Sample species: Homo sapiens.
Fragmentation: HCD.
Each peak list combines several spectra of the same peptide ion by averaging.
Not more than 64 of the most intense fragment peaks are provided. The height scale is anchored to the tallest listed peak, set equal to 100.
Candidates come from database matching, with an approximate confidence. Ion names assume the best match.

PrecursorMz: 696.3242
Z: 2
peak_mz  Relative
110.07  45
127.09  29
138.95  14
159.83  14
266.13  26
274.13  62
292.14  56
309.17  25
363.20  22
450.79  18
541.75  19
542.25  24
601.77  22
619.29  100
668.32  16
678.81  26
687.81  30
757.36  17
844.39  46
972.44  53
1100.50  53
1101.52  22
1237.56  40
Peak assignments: imm(H) = 110.07, a2+ = 127.09, internal HQ = 266.13, b3-H2O+ = 274.13, b3+ = 292.14, y3+ = 363.20, y9-H2O++ = 541.75, y9-NH3++ = 542.25, y10++ = 619.29, parent-NH3++ = 687.81, y6+ = 757.36, y7+ = 844.39, y8+ = 972.44, y9+ = 1100.50, y9+ isotope = 1101.52, y10+ = 1237.56
Plausible peptides: {"GPHQQSHQESTR": 0.99}
Modifications: none
Calculated monoisotopic mass: 1390.6338 Da
From protein: Filaggrin (FLG, P20930)
Species: Homo sapiens